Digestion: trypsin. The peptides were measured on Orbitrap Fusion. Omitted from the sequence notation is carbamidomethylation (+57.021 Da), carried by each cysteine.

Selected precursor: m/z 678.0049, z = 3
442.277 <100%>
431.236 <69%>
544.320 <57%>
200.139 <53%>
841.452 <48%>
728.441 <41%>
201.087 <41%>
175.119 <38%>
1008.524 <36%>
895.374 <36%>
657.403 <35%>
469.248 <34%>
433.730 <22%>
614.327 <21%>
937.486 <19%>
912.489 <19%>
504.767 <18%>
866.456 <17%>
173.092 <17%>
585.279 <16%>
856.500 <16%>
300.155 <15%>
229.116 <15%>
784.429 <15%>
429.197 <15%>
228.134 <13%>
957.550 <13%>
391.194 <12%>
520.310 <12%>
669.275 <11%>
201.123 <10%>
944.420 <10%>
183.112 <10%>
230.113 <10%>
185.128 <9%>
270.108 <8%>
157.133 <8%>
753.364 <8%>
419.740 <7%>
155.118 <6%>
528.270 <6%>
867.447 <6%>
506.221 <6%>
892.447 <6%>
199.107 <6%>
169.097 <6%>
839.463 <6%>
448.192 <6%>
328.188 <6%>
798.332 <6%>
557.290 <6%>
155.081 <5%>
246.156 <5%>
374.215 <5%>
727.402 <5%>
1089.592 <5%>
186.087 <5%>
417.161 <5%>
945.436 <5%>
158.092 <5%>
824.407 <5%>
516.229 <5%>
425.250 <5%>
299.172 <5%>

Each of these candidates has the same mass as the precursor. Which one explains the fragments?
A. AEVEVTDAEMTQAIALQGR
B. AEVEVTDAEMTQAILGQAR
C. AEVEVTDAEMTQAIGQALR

Chosen: B (AEVEVTDAEMTQAILGQAR).

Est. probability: 99%
Explained peaks: {"y4": 431.236, "y5": 544.320, "y7": 728.441, "b2": 201.087, "y1": 175.119, "y6": 657.403, "a2": 173.092, "y8": 856.500, "b3": 300.155, "b4": 429.197, "y9": 957.550, "b9": 944.420, "b5": 528.270, "int VEV": 328.188, "y2": 246.156, "y3": 374.215, "int TDAE": 417.161, "y1-NH3": 158.092, "int LGQ": 299.172}
Probably mixed in: AAAAHYPALAALAGGIGDPAVR (3+), giving y4 442.277, b6 585.279, y6 614.327, b8 753.364, y8 784.429, y9 841.452, b9 866.456, y10 912.489, b10 937.486, b11 1008.524